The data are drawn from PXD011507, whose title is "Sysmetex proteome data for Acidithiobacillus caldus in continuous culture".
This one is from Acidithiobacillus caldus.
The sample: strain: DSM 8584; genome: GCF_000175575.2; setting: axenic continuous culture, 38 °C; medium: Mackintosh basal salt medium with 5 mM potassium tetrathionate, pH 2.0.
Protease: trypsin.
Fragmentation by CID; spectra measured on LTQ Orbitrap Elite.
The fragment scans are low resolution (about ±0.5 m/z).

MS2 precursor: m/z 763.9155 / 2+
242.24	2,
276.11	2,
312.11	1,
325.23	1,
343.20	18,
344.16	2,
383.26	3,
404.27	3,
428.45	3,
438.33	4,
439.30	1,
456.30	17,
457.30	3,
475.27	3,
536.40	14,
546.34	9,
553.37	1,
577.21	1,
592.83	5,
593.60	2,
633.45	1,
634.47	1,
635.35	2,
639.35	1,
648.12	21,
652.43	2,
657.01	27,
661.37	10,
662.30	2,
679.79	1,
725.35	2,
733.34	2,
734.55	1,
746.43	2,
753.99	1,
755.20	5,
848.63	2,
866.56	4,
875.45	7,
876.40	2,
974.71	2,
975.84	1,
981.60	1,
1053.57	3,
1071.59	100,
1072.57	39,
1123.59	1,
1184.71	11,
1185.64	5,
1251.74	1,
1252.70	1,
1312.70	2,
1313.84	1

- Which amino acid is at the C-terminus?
  Arginine [R].

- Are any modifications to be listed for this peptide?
  Modifications to report: none.

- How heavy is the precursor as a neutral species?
  It comes to 1525.816 Da, via (m/z − 1.00728) × 2.

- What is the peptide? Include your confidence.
  1. TIQLPVDVDAAQTR (high)

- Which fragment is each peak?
  404.27 y3, 475.27 y4, 546.34 y5, 661.37 y6, 875.45 y8, 974.71 y9, 1071.59 y10, 1184.71 y11, 592.83 y11 2+, 1312.70 y12, 657.01 y12 2+, 343.20 b3, 456.30 b4, 652.43 b6, 866.56 b8, 981.60 b9, 1123.59 b11, 1251.74 b12, 1053.57 y10-H2O, 648.12 y12-H2O 2+, 438.33 b4-H2O, 428.45 a4, 536.40 b5-NH3 or y10 2+, 662.30 y6 iso1, 876.40 y8 iso1, 975.84 y9 iso1, 1072.57 y10 iso1, 1185.64 y11 iso1, 1252.70 b12 iso1, 1313.84 y12 iso1

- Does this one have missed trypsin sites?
  Count: 0.

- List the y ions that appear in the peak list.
  y3, y4, y5, y6, y8, y9, y10, y11 and y12.

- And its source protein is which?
  Heat-shock protein Hsp20 (BAE27_12030, A0A1E7YSW6), residues 109 to 122.

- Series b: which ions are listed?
  b3, b4, b6, b8, b9, b11 and b12.